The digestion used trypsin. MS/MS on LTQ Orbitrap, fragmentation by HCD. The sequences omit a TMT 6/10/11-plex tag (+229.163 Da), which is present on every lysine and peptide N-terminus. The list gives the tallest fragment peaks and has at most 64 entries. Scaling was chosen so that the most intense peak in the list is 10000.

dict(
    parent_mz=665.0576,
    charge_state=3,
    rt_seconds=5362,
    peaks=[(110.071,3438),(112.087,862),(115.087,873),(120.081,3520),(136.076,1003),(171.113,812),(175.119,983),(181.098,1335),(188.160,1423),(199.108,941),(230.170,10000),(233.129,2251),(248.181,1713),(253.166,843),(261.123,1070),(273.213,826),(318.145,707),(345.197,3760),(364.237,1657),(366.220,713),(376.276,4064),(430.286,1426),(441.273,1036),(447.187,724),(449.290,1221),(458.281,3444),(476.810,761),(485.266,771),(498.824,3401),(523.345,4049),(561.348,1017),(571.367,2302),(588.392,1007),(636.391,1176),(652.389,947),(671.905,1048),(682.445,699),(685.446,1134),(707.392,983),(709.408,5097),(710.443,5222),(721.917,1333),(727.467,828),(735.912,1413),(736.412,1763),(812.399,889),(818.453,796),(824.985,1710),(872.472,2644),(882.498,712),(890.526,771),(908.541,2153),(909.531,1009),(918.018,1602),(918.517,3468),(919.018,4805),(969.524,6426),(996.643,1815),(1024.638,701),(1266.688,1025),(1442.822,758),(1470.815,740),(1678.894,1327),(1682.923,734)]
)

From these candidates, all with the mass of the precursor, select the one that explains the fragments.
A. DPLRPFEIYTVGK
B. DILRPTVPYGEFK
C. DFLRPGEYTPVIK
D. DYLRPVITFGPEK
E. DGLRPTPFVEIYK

B
Ion matches (b and y): 3 for A, 18 for B, 3 for C, 4 for D and 3 for E.

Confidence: almost certain, 99%
Interpreted peaks: 230.17 whole tag; 969.52 y6; 710.44 b4-NH3; 709.41 y4; 376.28 y1; 523.35 y2; 345.20 b1; 120.08 imm. F; 458.28 b2; 872.47 y5; 571.37 b3; 233.13 int PY-CO; 908.54 b6-NH3; 996.64 a7; 736.41 b11++ M+1; 824.99 y12++; 364.24 b4++; 430.29 a2; 735.91 b11++; 181.10 int PT-H2O; 261.12 int PY; 1266.69 y9; 561.35 b8++; 136.08 imm. Y; 652.39 y3; 199.11 int PT; 112.09 imm. R-NH3; 727.47 b4; 171.11 int PT-CO; 485.27 y6++; 1442.82 a11; 1470.82 b11; 447.19 int PYGE; 318.15 int PYG; 1024.64 b7